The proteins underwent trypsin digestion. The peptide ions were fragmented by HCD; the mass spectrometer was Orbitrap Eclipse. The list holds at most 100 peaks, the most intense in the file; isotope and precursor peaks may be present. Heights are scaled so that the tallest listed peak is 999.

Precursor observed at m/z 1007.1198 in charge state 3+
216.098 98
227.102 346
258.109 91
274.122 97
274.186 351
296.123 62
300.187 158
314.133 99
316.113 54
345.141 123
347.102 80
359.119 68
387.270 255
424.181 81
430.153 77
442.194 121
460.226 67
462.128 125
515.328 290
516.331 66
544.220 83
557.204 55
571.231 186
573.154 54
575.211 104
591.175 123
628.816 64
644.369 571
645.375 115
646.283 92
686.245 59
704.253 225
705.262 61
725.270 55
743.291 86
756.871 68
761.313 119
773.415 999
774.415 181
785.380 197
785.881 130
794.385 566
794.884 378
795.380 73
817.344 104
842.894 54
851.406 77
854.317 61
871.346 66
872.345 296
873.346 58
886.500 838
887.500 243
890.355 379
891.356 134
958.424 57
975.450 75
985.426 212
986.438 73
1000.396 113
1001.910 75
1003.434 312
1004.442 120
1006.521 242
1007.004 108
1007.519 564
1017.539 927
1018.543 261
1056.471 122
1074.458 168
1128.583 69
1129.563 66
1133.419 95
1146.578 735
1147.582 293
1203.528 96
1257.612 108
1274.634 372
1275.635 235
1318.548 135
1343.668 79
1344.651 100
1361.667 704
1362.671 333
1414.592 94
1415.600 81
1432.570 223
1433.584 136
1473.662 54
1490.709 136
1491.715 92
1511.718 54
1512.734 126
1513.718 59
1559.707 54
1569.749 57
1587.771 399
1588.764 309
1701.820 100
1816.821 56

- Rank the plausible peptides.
  SVLC(+57.02)GEDEIAEDNPESQEMLEEQLVR (99%)

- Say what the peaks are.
  216.10,internal-SQ
227.10,internal-PE
258.11,internal-QE
274.12,internal-LC(+57.02)
274.19,y2
296.12,internal-PES-H2O
300.19,b3
314.13,internal-PES
316.11,internal-AED
345.14,internal-ESQ
347.10,internal-C(+57.02)GE
359.12,internal-EDN
387.27,y3
430.15,internal-AEDN
442.19,internal-PESQ
460.23,b4
462.13,internal-C(+57.02)GED
515.33,y4
516.33,y4 isotope
571.23,internal-PESQE
628.82,y10-H2O++
644.37,y5
645.38,y5 isotope
646.28,b6
743.29,b7-H2O
761.31,b7
773.42,y6
774.42,y6 isotope
785.38,y13-H2O++
785.88,y13-H2O++ isotope
794.39,y13++
794.88,y13++ isotope
795.38,y13++ 2nd isotope
842.89,y14-NH3++
851.41,y14++
872.35,b8-H2O
873.35,b8-H2O isotope
886.50,y7
887.50,y7 isotope
890.36,b8
891.36,b8 isotope
985.43,b9-H2O
986.44,b9-H2O isotope
1003.43,b9
1004.44,b9 isotope
1017.54,y8
1018.54,y8 isotope
1056.47,b10-H2O
1074.46,b10
1128.58,y9-H2O
1129.56,y9-NH3
1146.58,y9
1147.58,y9 isotope
1203.53,b11
1257.61,y10-NH3
1274.63,y10
1275.64,y10 isotope
1318.55,b12
1343.67,y11-H2O
1344.65,y11-NH3
1361.67,y11
1362.67,y11 isotope
1414.59,b13-H2O
1415.60,b13-H2O isotope
1432.57,b13
1433.58,b13 isotope
1473.66,y12-NH3
1490.71,y12
1491.72,y12 isotope
1569.75,y13-H2O
1587.77,y13
1588.76,y13 isotope
1701.82,y14
1816.82,y15

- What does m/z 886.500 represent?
  m/z 886.500 represents y7, namely the last 7 residues (LEEQLVR), charge 1+.